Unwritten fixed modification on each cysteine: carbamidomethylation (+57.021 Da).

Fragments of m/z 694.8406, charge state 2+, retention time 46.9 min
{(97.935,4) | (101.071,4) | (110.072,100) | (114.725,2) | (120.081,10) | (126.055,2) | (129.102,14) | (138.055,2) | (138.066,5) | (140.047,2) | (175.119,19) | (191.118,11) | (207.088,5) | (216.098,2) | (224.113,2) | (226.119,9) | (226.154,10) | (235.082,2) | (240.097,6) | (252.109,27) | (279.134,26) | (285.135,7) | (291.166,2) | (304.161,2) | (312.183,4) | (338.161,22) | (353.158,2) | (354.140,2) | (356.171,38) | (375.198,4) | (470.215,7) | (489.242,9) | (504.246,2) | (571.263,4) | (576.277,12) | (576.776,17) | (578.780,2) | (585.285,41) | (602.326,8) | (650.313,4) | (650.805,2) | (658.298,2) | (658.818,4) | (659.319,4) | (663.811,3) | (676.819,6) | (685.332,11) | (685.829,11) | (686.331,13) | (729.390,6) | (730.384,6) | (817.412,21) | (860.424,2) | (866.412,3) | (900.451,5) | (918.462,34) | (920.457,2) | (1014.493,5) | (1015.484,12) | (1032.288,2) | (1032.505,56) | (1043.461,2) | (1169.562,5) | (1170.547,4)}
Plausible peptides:
- AFHNTSQINAER as its M+1 isotope, 90%
Modified residues: none; Elemental formula: C58H90N20O20; Measured neutral mass: 1387.667 Da (M+1 peak); Residues whose order the peaks leave open: none
Peaks accounted for: 175.119 y1, 304.161 y2, 375.198 y3, 489.242 y4, 602.326 y5, 730.384 y6, 817.412 y7, 918.462 y8, 1032.505 y9, 1169.562 y10, 585.285 y10^2, 658.818 y11^2, 356.171 b3, 470.215 b4, 571.263 b5, 658.298 b6, 900.451 y8-H2O, 1014.493 y9-H2O, 1015.484 y9-NH3, 576.277 y10-H2O^2, 576.776 y10-NH3^2, 650.313 y11-NH3^2, 338.161 b3-H2O, 191.118 a2, 685.332 parent-H2O^2, 685.829 parent-NH3^2, 216.098 internal NT, 224.113 internal HN-CO, 252.109 internal HN, 285.135 internal FH, 353.158 internal HNT, 101.071 imm(Q), 110.072 imm(H), 120.081 imm(F), 659.319 y11^2 13C, 686.331 parent-NH3^2 13C

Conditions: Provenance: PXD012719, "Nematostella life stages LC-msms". In terms of species, the sample is from Nematostella vectensis. The protein sample was treated with trypsin for digestion. Precursors were fragmented using HCD; instrument: Q Exactive.